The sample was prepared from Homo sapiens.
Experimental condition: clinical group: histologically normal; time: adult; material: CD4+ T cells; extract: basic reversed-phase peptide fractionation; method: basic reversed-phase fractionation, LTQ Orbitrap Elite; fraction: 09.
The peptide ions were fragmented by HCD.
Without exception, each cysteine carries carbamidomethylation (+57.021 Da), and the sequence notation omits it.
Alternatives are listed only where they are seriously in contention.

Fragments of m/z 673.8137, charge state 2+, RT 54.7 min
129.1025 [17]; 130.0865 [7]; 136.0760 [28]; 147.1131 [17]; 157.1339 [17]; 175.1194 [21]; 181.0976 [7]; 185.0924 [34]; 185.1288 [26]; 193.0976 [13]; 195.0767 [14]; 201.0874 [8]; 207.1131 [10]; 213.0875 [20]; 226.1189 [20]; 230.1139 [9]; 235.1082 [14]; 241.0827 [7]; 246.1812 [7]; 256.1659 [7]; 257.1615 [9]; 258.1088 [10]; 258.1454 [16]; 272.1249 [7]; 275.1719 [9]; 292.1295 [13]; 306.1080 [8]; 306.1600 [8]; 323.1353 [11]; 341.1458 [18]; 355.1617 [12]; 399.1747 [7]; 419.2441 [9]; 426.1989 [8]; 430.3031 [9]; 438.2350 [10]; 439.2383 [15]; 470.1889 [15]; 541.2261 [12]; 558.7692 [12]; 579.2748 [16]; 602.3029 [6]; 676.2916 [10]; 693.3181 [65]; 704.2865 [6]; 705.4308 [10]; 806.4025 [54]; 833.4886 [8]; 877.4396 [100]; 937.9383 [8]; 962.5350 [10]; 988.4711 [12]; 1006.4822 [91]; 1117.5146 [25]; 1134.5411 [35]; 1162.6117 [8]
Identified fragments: y1 +R at 175.12; y2 +M at 306.16; y3 +L at 419.24; y4 +C at 579.27; y5 +N at 693.32; y6 +I at 806.40; y7 +A at 877.44; y8 +E at 1006.48; y9 +Q at 1134.54; b2 +DP at 213.09; b3 +Q at 341.15; b4 +E at 470.19; b5 +A at 541.23; y5-NH3 at 676.29; y8-H2O at 988.47; y9-NH3 at 1117.51; y9-H2O^2 at 558.77; b2-H2O at 195.08; b3-H2O at 323.14; a2 at 185.09; int(AI-CO) at 157.13; int(AI) at 185.13; int(EA) at 201.09; int(PQ) at 226.12; int(QE-CO) at 230.11; int(QE) at 258.11; int(PQE) at 355.16; int(PQEA) at 426.20
Sequence: DPQEAINCLMR [99%]
Elemental formula: C54H91N17O19S2
Theoretical neutral mass: 1345.6119 Da
Precursor neutral mass: 1345.613 Da